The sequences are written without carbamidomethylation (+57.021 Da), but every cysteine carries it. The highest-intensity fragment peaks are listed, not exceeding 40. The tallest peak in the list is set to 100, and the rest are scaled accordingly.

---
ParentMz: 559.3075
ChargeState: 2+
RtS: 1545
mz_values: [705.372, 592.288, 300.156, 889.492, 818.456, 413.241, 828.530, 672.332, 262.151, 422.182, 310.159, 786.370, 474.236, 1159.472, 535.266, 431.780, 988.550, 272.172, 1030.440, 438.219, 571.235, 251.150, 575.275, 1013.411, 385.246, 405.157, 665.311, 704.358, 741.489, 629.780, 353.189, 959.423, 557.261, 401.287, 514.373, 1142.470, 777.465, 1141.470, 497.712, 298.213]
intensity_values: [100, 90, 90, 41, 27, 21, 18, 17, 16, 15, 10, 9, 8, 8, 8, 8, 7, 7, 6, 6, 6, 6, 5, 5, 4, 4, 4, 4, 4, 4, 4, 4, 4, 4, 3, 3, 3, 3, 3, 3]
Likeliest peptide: DIAIIGLSCR
Confidence: 98%
Chemical formula: C47H84N14O15S
Calculated monoisotopic mass: 1116.5961 Da
Mass error: +3.9 ppm
Backbone bonds with an ion: 6 of 9
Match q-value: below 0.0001
Protein: Non-ribosomal peptide synthetase (BHS09_21210, A0AAE6KTE9)
Protein's organism: Myxococcus xanthus
Precursor neutral mass: 1116.600 Da
Ion assignments:
298.213 int(IAI)
300.156 b_3
353.189 y_6(2+)
385.246 a_4
405.157 y_3-NH3
413.241 b_4
422.182 y_3
535.266 y_4
592.288 y_5
705.372 y_6
818.456 y_7
889.492 y_8
Likely co-fragmented peptide: HLLKDLGINPTPDSR, charge 3, m/z 559.31; its peaks: b_2 251.150, y_2 262.151, y_5 575.275, y_6 672.332, b_7 777.465, y_7 786.370

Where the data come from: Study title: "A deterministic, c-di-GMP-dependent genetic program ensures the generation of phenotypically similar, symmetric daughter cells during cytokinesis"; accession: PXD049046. Biological source: Myxococcus xanthus. Experimental condition: material: cells; treatment: biotin 100 µM and cephalexin 35 µg/ml; time: 4 h; medium: 1% CTT liquid medium; extract: streptavidin enrichment of biotinylated proteins, on-bead tryptic digest. Digestion enzyme: trypsin. Tandem mass spectra were obtained on Orbitrap Exploris 480 by means of HCD fragmentation.